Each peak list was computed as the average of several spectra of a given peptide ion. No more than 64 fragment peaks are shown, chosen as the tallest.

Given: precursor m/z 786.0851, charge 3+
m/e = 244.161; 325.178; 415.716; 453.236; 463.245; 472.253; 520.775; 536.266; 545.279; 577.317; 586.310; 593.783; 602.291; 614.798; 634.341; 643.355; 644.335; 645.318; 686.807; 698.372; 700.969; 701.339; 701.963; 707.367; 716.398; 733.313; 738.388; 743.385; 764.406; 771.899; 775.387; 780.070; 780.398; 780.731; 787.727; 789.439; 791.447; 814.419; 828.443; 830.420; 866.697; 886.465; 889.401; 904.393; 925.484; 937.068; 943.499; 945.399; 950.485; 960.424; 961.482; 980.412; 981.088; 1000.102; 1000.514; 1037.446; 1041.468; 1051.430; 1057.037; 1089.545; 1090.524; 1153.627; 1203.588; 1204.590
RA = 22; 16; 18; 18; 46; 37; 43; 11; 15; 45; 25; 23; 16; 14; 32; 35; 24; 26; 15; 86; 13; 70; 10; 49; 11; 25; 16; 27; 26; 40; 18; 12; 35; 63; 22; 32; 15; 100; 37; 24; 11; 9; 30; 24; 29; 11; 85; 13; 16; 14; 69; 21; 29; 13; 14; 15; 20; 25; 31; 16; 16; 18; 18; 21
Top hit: AGHQIHVSLPINQFLDAGVDPK 99%
Monoisotopic mass: 2355.2335 Da
Fragment matches: y8 at 814.419 | b13 2+ at 698.372 | b9 at 943.499 | y7 at 701.339 | y9 at 961.482 | p-NH3 3+ isotope at 780.731 | y13 2+ at 707.367 | b9-H2O 2+ at 463.245 | b11 2+ at 577.317 | b10 2+ at 520.775 | b14 2+ at 771.899 | b9 2+ at 472.253 | b15 2+ at 828.443 | p-NH3 3+ at 780.398 | b12 2+ at 634.341 | b20 2+ at 1057.037 | y17 2+ at 925.484 | b7 at 743.385 | y6 at 586.310 | b8 at 830.420 | y11-NH3 2+ at 593.783 | y2 at 244.161 | y11 isotope at 1204.590 | b11 at 1153.627 | y11 at 1203.588 | internal-PINQ at 453.236 | b8 2+ at 415.716 | y10 at 1089.545 | internal-PIN at 325.178 | y11 2+ at 602.291 | y10 2+ at 545.279 | p-H2O 3+ at 780.070 | y10-H2O 2+ at 536.266

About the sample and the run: The biological source of the sample is Zea mays. The fragmentation method was CID.